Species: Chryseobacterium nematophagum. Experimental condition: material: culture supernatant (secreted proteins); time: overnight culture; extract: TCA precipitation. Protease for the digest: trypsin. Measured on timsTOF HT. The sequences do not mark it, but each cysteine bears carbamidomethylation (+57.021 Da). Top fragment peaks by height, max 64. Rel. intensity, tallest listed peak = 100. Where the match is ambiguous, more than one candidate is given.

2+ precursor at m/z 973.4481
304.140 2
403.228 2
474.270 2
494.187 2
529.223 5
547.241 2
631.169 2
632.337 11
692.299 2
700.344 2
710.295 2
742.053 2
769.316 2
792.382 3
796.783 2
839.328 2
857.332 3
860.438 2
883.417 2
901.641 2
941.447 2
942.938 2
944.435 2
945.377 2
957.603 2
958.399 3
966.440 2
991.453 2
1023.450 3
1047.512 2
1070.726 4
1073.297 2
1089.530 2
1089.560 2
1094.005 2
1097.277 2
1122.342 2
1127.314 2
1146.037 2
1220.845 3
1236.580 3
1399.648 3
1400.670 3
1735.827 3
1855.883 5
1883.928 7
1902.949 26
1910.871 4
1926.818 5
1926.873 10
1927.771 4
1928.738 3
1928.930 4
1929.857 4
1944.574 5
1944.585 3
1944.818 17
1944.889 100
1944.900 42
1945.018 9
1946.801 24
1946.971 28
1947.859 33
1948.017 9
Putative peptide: SDGTSVYM(ox)TQDLGTAVER (very likely)
Elemental formula: C79H128N22O33S
Mass error: +4.2 ppm
Backbone bonds with an ion: 8 of 17
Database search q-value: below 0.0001
Protein match: Arginine--tRNA ligase (argS, A0A3M7TKI0)
Position in protein: 319-336
Organism: Chryseobacterium nematophagum
Precursor neutral mass: 1944.882 Da
Stretches of unproven order: S1-V6, D11-L12, G13-T14, V16-R18
Peak identities:
304.140 2 ?
403.228 2 y3
474.270 2 y4
494.187 2 ?
529.223 5 b6-H2O
547.241 2 b6
631.169 2 ?
632.337 11 y6
692.299 2 b7-H2O
700.344 2 ?
710.295 2 b7
742.053 2 ?
769.316 2 ?
792.382 3 ?
796.783 2 ?
839.328 2 b8-H2O
857.332 3 b8
860.438 2 y8
883.417 2 ?
901.641 2 ?
941.447 2 parent-CH4SO++
942.938 2 ?
944.435 2 ?
945.377 2 ?
957.603 2 ?
958.399 3 b9
966.440 2 ?
991.453 2 ?
1023.450 3 ?
1047.512 2 ?
1070.726 4 ?
1073.297 2 ?
1089.530 2 ?
1089.560 2 y10
1094.005 2 ?
1097.277 2 ?
1122.342 2 ?
1127.314 2 ?
1146.037 2 ?
1220.845 3 ?
1236.580 3 y11
1399.648 3 y12
1400.670 3 ?
1735.827 3 ?
1855.883 5 ?
1883.928 7 ?
1902.949 26 ?
1910.871 4 ?
1926.818 5 ?
1926.873 10 ?
1927.771 4 ?
1928.738 3 ?
1928.930 4 ?
1929.857 4 ?
1944.574 5 ?
1944.585 3 ?
1944.818 17 ?
1944.889 100 ?
1944.900 42 ?
1945.018 9 ?
1946.801 24 ?
1946.971 28 ?
1947.859 33 ?
1948.017 9 ?